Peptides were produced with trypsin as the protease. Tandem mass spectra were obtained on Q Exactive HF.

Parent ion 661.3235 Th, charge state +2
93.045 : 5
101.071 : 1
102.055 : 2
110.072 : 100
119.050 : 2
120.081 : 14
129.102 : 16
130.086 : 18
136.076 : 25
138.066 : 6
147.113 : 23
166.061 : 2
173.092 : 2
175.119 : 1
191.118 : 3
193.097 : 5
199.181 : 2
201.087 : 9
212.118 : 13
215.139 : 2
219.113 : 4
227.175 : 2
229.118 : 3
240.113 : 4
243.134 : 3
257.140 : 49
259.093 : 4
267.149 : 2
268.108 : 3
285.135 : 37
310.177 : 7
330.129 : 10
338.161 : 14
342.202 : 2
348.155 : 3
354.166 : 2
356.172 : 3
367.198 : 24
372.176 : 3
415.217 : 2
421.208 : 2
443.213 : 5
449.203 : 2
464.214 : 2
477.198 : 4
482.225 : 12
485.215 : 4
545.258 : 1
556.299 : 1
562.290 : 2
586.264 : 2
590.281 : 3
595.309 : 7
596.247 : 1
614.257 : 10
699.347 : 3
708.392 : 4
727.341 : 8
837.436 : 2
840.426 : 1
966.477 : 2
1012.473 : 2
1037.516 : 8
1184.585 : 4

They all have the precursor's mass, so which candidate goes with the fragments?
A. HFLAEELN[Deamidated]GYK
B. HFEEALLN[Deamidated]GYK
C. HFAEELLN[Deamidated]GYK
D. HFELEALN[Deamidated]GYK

Best fit: C
b and y ions with a match: 11 for A, 13 for B, 17 for C and 11 for D.

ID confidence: almost certain, 99%
Peak identities: imm(E) (102.055), imm(H) (110.072), imm(F) (120.081), y1-H2O+ (129.102), y1-NH3+ (130.086), imm(Y) (136.076), y1+ (147.113), AE-CO internal (173.092), FA-CO internal (191.118), LL-CO internal (199.181), AE internal (201.087), EL-CO internal (215.139), FA internal (219.113), LL internal (227.175), LN[Deamidated] internal (229.118), EL internal (243.134), a2+ (257.140), EE internal (259.093), b2+ (285.135), y2+ (310.177), AEE internal (330.129), b3-H2O+ (338.161), LLN[Deamidated] internal (342.202), FAE internal (348.155), EEL-H2O internal (354.166), b3+ (356.172), y3+ (367.198), EEL internal (372.176), AEEL internal (443.213), LN[Deamidated]GY internal (449.203), y4-H2O+ (464.214), FAEE internal (477.198), y4+ (482.225), b4+ (485.215), a5+ (586.264), y5+ (595.309), b5-H2O+ (596.247), b5+ (614.257), a6+ (699.347), y6+ (708.392), b6+ (727.341), y7+ (837.436), b7+ (840.426), y8+ (966.477), b9+ (1012.473), y9+ (1037.516), y10+ (1184.585)